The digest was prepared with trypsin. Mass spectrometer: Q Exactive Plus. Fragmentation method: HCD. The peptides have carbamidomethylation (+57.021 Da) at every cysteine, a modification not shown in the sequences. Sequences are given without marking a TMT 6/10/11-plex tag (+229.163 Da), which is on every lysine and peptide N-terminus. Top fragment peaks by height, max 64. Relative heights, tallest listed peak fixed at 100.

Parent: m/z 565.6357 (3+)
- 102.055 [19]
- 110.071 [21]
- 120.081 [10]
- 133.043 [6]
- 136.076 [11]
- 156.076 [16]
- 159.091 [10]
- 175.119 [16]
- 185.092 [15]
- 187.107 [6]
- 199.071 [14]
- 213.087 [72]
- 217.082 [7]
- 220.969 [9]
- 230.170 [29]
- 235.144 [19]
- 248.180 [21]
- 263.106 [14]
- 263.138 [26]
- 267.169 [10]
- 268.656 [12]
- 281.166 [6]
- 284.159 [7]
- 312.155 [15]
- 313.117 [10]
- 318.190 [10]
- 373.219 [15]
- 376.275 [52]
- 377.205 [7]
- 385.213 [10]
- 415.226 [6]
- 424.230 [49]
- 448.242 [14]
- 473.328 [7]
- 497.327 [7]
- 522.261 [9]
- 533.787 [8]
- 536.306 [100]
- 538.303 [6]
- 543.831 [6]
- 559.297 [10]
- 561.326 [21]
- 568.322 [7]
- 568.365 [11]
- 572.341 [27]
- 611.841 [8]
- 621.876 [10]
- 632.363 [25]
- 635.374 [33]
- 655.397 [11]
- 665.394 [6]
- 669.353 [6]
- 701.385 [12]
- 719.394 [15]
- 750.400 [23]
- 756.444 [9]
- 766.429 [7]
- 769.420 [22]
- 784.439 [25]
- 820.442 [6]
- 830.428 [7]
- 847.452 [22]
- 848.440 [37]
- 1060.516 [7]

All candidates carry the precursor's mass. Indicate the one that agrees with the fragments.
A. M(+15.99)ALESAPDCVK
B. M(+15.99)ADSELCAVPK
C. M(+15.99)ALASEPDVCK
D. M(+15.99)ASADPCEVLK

M(+15.99)ALASEPDVCK, option C.

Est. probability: 99%
Matched peaks:
102.055: imm(E)
133.043: imm(C(cam))
185.092: internal-PD-CO
199.071: internal-SE-H2O
213.087: internal-PD
217.082: internal-SE
230.170: tag ion
268.656: y2++
312.155: internal-PDV
318.190: y3++
376.275: y1
377.205: b1
415.226: y5-H2O++
424.230: y5++
448.242: b2
497.327: b3-CH4SO
536.306: y2
561.326: b3
568.365: b4-CH4SO
632.363: b4
635.374: y3
655.397: b5-CH4SO
701.385: b5-H2O
719.394: b5
750.400: y4
784.439: b6-CH4SO
820.442: a6
830.428: b6-H2O
847.452: y5
848.440: b6
1060.516: b8